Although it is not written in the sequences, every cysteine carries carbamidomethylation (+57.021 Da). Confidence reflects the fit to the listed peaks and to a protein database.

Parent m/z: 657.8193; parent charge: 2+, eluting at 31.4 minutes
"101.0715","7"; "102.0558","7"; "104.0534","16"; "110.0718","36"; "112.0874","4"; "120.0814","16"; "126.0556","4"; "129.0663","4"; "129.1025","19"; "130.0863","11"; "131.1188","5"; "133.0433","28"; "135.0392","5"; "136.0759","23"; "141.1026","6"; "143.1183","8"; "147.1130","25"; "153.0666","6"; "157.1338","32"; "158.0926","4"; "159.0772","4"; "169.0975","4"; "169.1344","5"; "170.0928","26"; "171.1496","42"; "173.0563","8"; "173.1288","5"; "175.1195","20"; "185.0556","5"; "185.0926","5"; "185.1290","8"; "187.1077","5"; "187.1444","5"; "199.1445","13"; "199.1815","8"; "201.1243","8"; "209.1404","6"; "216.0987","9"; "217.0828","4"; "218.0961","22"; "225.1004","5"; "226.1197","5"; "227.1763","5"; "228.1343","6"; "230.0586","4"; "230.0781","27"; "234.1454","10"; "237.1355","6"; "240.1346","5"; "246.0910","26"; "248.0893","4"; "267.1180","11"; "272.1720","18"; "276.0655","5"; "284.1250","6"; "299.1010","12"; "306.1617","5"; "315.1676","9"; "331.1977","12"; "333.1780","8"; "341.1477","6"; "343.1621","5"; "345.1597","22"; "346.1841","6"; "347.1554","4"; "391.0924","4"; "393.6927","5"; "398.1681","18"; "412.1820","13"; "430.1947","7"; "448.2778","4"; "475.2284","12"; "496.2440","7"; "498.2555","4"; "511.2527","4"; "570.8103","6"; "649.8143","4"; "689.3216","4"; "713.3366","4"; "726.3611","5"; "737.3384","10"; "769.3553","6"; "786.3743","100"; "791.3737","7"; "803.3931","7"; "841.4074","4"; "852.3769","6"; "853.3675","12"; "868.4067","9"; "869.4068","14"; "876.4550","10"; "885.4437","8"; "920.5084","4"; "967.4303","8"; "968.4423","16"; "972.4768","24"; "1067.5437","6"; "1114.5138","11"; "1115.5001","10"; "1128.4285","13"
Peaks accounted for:
* 175.1195 = y1 +R
* 346.1841 = y3 +NG
* 475.2284 = y4 +E
* 689.3216 = y6 +VD
* 786.3743 = y7 +P
* 393.6927 = y7²⁺
* 885.4437 = y8 +V
* 972.4768 = y9 +S
* 173.0563 = b2 +DG
* 230.0781 = b3 +G
* 343.1621 = b4 +L
* 430.1947 = b5 +S
* 158.0926 = y1-NH3
* 769.3553 = y7-NH3
* 1067.5437 = y10-H2O
* 412.1820 = b5-H2O
* 511.2527 = b6-H2O
* 315.1676 = a4
* 228.1343 = internal GGL
* 102.0558 = imm(E)
* 112.0874 = imm(R-NH3)
Candidate sequences:
#1 DGGLSVPVDENGR (99%)
Chemical formula: C53H87N17O22
Monoisotopic mass: 1313.6212 Da
Precursor mass error: +2.2 ppm
Explained intensity: 26%
Bonds covered: 9 of 12
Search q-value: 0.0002
Order not shown by the fragments: D1-G2, V8-D9, N11-G12
Apparently also in the isolation window: NMVVGESVYGEK (2+), giving y1 147.1130, b2 246.0910, y3 333.1780, b3 345.1597, y4 496.2440, y8 868.4067

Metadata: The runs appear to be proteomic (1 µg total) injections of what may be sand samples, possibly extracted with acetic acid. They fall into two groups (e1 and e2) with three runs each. Cleaved with trypsin. Tandem mass spectra were obtained by HCD.